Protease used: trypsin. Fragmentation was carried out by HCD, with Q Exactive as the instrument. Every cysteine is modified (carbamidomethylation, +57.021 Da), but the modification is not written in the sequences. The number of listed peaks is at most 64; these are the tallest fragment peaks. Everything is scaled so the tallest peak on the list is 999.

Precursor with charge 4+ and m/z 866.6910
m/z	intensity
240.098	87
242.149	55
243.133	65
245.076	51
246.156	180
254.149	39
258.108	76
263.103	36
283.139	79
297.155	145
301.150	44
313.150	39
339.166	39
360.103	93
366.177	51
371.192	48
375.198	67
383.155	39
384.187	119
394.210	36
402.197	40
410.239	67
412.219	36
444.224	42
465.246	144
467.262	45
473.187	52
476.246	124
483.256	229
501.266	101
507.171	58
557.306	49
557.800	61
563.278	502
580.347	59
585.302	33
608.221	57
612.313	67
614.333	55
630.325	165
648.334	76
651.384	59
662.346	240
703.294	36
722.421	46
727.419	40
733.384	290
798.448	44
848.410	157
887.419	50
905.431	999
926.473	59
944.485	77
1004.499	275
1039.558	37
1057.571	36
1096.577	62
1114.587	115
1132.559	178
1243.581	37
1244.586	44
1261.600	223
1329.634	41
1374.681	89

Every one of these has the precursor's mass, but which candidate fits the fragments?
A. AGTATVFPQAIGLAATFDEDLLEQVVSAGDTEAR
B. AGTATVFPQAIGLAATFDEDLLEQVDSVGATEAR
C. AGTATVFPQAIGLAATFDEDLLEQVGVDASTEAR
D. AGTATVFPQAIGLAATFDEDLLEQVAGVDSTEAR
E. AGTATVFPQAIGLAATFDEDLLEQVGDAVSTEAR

(E)
Totals of matched b and y ions: 15 for A, 15 for B, 17 for C, 16 for D and 19 for E.

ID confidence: very strong
Matched peaks:
mz,ion
246.156,y2 +AR
375.198,y3 +E
476.246,y4 +T
563.278,y5 +S
662.346,y6 +V
733.384,y7 +A
848.410,y8 +D
905.431,y9 +G
1004.499,y10 +V
1132.559,y11 +Q
1261.600,y12 +E
1374.681,y13 +L
301.150,b4
402.197,b5 +T
501.266,b6 +V
648.334,b7 +F
944.485,b10 +PQA
1057.571,b11 +I
1114.587,b12 +G
887.419,y9-H2O
1243.581,y12-H2O
283.139,b4-H2O
384.187,b5-H2O
483.256,b6-H2O
630.325,b7-H2O
926.473,b10-H2O
1039.558,b11-H2O
1096.577,b12-H2O
240.098,internal EQ-H2O
242.149,internal AIG
243.133,internal LE
245.076,internal DE
258.108,internal EQ
263.103,internal FD
297.155,internal PQA
360.103,internal DED
371.192,internal LEQ
410.239,internal PQAI
444.224,internal FPQA
467.262,internal PQAIG
473.187,internal DEDL
507.171,internal FDED
580.347,internal PQAIGL
1244.586,y12-H2O isotope